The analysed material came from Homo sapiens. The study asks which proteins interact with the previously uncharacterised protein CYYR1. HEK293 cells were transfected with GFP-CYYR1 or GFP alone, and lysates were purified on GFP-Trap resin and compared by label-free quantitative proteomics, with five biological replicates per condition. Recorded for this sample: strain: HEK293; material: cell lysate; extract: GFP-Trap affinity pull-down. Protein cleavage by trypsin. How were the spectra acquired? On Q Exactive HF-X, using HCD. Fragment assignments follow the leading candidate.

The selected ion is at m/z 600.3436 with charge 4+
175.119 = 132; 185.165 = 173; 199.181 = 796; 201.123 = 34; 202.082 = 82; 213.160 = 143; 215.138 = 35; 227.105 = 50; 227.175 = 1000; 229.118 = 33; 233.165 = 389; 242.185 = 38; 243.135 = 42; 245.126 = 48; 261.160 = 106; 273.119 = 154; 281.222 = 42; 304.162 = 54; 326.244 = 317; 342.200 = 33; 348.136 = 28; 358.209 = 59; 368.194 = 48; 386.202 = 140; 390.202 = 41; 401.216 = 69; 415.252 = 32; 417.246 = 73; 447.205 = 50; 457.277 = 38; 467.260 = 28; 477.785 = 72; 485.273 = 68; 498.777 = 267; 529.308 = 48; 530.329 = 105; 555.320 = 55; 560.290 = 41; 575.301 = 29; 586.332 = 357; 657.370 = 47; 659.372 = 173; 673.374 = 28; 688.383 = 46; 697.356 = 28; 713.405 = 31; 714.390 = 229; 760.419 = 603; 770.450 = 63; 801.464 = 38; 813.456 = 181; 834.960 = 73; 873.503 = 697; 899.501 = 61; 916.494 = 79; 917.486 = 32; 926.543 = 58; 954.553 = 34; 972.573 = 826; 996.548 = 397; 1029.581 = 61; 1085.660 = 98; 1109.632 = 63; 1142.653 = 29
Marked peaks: 175.119 is y1, 304.162 is y2, 401.216 is y3, 529.308 is y4, 657.370 is y5, 770.450 is y6, 899.501 is y7, 996.548 is y8, 498.777 is y8(2+), 1109.632 is y9, 555.320 is y9(2+), 834.960 is y14(2+), 713.405 is y18(3+), 261.160 is b2, 390.202 is b3, 233.165 is a2, 326.244 is int. VIL, 342.200 is int. LEV, 348.136 is int. PFC, 447.205 is int. PFCV, 560.290 is int. PFCVI, 673.374 is int. PFCVIL
First choice: FLEVIKPFCVILPEIQKPER
Confidence in the match: confident
Runners-up: none
Formula: C114H184N26O28S
Monoisotopic mass: 2397.3494 Da
Bonds covered: 12 of 19
Organism: Homo sapiens
Measured neutral mass: 2397.345 Da
Stretches of unproven order: F1-L2, V4-K6, P7-I11